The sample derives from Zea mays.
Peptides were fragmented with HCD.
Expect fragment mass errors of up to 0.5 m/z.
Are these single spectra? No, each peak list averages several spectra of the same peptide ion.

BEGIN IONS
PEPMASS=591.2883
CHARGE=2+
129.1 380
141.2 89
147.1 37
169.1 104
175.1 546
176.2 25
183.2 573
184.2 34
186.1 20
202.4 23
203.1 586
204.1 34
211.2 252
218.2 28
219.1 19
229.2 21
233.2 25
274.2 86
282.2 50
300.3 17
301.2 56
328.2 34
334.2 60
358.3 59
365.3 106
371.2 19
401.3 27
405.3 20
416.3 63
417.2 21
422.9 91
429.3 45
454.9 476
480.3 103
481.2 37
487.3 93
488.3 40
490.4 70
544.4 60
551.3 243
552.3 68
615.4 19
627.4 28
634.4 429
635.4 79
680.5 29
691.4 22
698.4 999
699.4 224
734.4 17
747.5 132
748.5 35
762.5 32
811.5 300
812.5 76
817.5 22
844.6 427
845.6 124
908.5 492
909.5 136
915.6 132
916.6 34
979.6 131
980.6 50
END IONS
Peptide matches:
1. AMAPIFADM(ox)AK - secure
Chemical formula: C52H84N12O15S2 | Order not fixed by the main ion series: A1-M2
Marked peaks:
* 147.1 = y1
* 218.2 = y2
* 365.3 = y3
* 480.3 = y4
* 551.3 = y5
* 698.4 = y6
* 811.5 = y7
* 908.5 = y8
* 454.9 = y8 2+
* 979.6 = y9
* 490.4 = y9 2+
* 203.1 = b2
* 274.2 = b3
* 371.2 = b4
* 817.5 = b8
* 680.5 = y6-H2O
* 175.1 = a2
* 481.2 = y4 13C
* 552.3 = y5 13C
* 699.4 = y6 13C
* 812.5 = y7 13C
* 909.5 = y8 13C
* 980.6 = y9 13C